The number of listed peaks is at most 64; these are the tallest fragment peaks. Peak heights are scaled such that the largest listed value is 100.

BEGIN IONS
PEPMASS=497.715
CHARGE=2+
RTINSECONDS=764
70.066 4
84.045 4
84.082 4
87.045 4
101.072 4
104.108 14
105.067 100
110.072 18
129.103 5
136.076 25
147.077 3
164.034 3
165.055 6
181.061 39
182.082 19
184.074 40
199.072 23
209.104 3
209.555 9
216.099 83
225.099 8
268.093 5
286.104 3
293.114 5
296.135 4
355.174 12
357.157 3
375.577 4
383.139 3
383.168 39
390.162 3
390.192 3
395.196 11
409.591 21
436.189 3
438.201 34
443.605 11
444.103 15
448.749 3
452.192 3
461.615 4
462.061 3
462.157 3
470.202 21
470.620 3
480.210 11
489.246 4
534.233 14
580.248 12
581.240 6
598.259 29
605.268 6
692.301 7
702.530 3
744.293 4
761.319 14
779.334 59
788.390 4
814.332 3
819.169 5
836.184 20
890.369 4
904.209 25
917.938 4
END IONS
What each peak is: 84.05 -> imm. Q-17, 101.07 -> imm. Q, 110.07 -> imm. H, 136.08 -> imm. Y, 182.08 -> y1, 199.07 -> b2-17, 216.10 -> b2, 286.10 -> b3-17, 293.11 -> y2-17, 296.14 -> internal SAH, 383.17 -> internal SSAH, 390.16 -> b4, 534.23 -> y4, 580.25 -> b6-18, 598.26 -> b6, 605.27 -> y5, 692.30 -> y6, 761.32 -> y7-18, 779.33 -> y7, 890.37 -> y8-17
Call: SQSSAHSQY
Confidence in the match: 0.99
Also possible: n/a
Formula: C40H59N13O17
Calculated monoisotopic mass: 993.4152 Da
Explained intensity: 43%
Protein match: TGF-beta-activated kinase 1 and MAP3K7-binding protein 2 (TAB2, Q9NYJ8)
Location: 304-312
Organism: Homo sapiens
Residues the ladder does not order: S1-Q2, S7-Q8

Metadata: Derived from Homo sapiens. The sample: material: ovarian tumor tissue; clinical group: high-grade serous ovarian carcinoma; extract: MHC class I immunoprecipitated peptides (W6/32). The peptides were measured without protease digestion. MS/MS acquired on Q Exactive HF.